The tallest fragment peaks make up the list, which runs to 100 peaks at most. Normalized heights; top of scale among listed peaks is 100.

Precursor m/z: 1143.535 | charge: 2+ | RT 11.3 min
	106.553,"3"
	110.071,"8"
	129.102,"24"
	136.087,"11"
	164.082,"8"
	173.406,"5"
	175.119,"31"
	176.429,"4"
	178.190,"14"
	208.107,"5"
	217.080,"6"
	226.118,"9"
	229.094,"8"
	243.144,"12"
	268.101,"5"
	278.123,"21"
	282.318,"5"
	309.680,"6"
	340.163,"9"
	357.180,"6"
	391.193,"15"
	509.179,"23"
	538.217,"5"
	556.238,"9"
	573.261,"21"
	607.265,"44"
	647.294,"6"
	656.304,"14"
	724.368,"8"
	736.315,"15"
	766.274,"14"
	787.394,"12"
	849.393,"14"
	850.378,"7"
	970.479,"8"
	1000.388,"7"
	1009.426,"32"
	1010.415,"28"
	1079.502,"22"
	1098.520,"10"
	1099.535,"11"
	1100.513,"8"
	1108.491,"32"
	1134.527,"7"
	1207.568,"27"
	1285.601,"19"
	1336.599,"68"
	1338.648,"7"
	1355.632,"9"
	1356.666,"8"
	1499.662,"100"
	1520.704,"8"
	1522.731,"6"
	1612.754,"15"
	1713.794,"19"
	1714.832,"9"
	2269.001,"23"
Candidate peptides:
1. KNNTDTLYEVVC(cam)LESESER, probability 99%
Modified residues: carbamidomethylation on C12
Chemical formula: C94H152N26O38S
Calculated mass: 2285.0482 Da
Share of listed intensity explained: 61%
Bond coverage: 13 of 18
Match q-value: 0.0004
Stretches of unproven order: K1-N2, N3-D5, S15-E16, S17-E18
Fragment matches: 175.119 y_1, 217.080 internal-TD, 226.118 b_2-NH3, 229.094 internal-NN, 243.144 b_2, 340.163 b_3-NH3, 391.193 y_3, 556.238 b_5-NH3, 573.261 b_5, 607.265 y_5, 656.304 b_6-H2O, 736.315 y_6, 787.394 b_7, 849.393 y_7, 1009.426 y_8, 1079.502 b_9, 1108.491 y_9, 1134.527 parent-H2O^2+, 1207.568 y_10, 1336.599 y_11, 1499.662 y_12, 1612.754 y_13, 1713.794 y_14

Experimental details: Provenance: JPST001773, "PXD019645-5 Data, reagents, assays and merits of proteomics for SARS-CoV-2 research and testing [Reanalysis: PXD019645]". Proteolytic enzyme: trypsin. The instrument was Orbitrap Fusion Lumos.